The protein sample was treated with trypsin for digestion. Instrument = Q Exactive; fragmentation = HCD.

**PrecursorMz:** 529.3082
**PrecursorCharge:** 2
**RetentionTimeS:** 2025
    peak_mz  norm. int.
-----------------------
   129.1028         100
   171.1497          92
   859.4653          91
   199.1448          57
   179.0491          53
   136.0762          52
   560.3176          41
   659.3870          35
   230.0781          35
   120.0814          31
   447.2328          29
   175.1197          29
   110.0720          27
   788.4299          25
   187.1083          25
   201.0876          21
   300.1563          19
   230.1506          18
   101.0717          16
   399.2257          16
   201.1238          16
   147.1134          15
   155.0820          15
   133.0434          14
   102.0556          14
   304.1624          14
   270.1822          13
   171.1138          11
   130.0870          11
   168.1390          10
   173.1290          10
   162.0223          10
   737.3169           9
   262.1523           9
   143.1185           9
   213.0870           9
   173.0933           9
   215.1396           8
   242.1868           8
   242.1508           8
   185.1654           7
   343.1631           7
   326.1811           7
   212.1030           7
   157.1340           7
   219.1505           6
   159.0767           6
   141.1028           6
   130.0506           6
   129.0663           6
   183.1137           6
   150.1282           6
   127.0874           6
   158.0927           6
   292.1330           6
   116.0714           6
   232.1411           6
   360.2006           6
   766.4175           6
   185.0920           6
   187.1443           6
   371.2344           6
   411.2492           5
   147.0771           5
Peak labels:
101.0717: Imm-Q
102.0556: Imm-E
158.0927: y1-NH3
171.1497: a2
175.1197: y1
199.1448: b2
232.1411: y2
242.1868: a3
270.1822: b3
300.1563: int. VAE
360.2006: y3
399.2257: b4
447.2328: y4
560.3176: y5
659.3870: y6
788.4299: y7
859.4653: y8
What it could be:
1. VVAEVISQGR, probability 0.99
Theoretical neutral mass: 1056.5928 Da; Error: +8.6 ppm; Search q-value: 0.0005; Observed mass: 1056.602 Da; Order not shown by the fragments: none